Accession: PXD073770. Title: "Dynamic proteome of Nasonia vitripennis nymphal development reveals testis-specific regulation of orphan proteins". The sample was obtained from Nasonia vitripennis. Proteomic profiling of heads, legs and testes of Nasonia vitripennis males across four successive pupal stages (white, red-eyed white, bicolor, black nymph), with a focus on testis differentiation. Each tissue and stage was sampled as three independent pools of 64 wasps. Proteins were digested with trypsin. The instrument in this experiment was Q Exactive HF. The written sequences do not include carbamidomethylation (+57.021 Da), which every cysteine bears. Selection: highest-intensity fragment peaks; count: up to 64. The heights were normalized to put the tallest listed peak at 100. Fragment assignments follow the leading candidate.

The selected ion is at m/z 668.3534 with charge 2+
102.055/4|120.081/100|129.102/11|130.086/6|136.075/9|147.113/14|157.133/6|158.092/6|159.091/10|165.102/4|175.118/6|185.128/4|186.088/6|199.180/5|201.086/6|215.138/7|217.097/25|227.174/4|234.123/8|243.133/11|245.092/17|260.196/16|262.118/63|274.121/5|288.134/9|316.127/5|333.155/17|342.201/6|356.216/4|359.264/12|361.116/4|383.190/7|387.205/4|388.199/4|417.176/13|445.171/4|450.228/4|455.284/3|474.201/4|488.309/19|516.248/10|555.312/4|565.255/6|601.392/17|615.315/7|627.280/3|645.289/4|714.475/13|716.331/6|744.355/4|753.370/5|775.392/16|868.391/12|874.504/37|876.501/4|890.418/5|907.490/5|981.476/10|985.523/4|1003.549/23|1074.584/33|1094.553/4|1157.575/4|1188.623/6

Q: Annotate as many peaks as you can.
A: 147.113 (y1 +K) | 260.196 (y2 +L) | 359.264 (y3 +V) | 488.309 (y4 +E) | 601.392 (y5 +I) | 714.475 (y6 +I) | 874.504 (y7 +C) | 1003.549 (y8 +E) | 1074.584 (y9 +A) | 1188.623 (y10 +N) | 262.118 (b2 +FN) | 333.155 (b3 +A) | 129.102 (y1-H2O) | 130.086 (y1-NH3) | 245.092 (b2-NH3) | 316.127 (b3-NH3) | 445.171 (b4-NH3) | 234.123 (a2) | 158.092 (internal NA-CO) | 186.088 (internal NA) | 199.180 (internal II-CO) | 201.086 (internal AE) | 215.138 (internal IE-CO) | 227.174 (internal II) | 243.133 (internal IE) | 274.121 (internal CI) | 342.201 (internal IEV) | 356.216 (internal IIE) | 361.116 (internal AEC) | 387.205 (internal CII) | 455.284 (internal IIEV) | 474.201 (internal AECI) | 516.248 (internal ECII) | 102.055 (imm. E) | 120.081 (imm. F)

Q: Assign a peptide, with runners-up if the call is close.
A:
* FNAECIIEVLK - 0.99

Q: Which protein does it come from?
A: Leucine-rich PPR motif-containing protein, mitochondrial (A0A7M7LV84), residues 593 to 603.

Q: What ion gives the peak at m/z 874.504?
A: The peak at m/z 874.504 comes from y7, that is, the last 7 residues (CIIEVLK), charge 1+.